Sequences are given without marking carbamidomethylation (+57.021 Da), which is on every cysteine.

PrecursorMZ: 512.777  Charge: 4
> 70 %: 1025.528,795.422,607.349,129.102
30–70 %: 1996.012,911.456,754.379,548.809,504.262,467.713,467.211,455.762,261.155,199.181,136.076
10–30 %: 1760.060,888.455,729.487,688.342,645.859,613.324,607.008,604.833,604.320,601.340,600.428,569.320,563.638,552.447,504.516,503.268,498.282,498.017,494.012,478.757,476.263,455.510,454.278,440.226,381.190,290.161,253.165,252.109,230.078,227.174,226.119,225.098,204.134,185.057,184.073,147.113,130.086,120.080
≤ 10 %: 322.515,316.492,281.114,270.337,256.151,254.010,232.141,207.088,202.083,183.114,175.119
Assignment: NDIRPLNETLKNEIHNK
Confidence in the match: almost certain
Modified residues: none
Intensity explained: 28%
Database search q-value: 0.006
Taxon: Plasmodium falciparum
Stretches of unproven order: N1-D2, R4-N7, L10-K11, N12-E13, I14-H15
Interpreted peaks:
y1 +K: 147.113
y2 +N: 261.155
y4++ +IH: 256.151
y6 +NE: 754.379
y8++ +LK: 498.282
y9++ +T: 548.809
y10++ +E: 613.324
y14+++: 569.320
y15+++ +I: 607.008
y15++++: 455.510
b2 +ND: 230.078
y1-H2O: 129.102
y1-NH3: 130.086
y3-NH3: 381.190
y10-H2O++: 604.320
a2: 202.083

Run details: The sample derives from Plasmodium falciparum 3D7. Sample conditions: strain: 3D7; material: schizont-stage parasites (saponin-lysed infected erythrocytes); treatment: vehicle (DMSO); time: 11 hours labelling, 34 to 45 hours post-invasion; medium: RPMI 1640 with Albumax II; extract: YnMyr-labelled proteins, neutravidin enriched. Digested with trypsin. Spectra were acquired on Q Exactive.